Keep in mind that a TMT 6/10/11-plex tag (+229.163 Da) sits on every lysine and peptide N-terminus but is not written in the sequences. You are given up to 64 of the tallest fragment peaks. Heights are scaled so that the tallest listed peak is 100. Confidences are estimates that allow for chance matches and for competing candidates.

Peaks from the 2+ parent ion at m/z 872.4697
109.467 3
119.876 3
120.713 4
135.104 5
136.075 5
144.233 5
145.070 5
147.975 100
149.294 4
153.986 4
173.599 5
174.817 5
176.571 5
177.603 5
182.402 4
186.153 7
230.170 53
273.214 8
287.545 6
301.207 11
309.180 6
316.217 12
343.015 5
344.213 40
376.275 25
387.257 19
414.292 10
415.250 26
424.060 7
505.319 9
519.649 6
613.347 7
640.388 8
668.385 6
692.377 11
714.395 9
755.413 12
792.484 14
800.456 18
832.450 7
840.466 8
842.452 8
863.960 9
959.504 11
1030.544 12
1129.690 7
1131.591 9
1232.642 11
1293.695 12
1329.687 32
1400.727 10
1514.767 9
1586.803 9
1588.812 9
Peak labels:
y1 +K	376.275
y2 +E	505.319
y3 +Y	668.385
y4 +S	755.413
y6 +GF	959.504
y7 +A	1030.544
y8 +T	1131.591
y9 +T	1232.642
y10 +P	1329.687
y11 +A	1400.727
b1 +N	344.213
b2 +A	415.250
b4 +PT	613.347
b5 +T	714.395
b7 +AG	842.452
a1	316.217
a2	387.257
prec-17(2+)	863.960
Imm-Y	136.075
cleaved tag	230.170
First choice: NAPTTAGFSYEK
Confidence: very strong, 99%
Other candidates: none in contention
Chemical formula: C73[13C]8H124N16[15N]2O24; Explained intensity: 49%; Bond coverage: 11 of 11; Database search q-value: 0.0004; Residues whose order the peaks leave open: none

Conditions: The sample was obtained from Canis lupus familiaris. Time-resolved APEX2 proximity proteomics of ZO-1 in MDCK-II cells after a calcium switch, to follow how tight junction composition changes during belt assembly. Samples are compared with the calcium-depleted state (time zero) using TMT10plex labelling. Conditions of this sample: strain: MDCK-II. Enzyme: trypsin. Mass spectrometer: Orbitrap Fusion Lumos.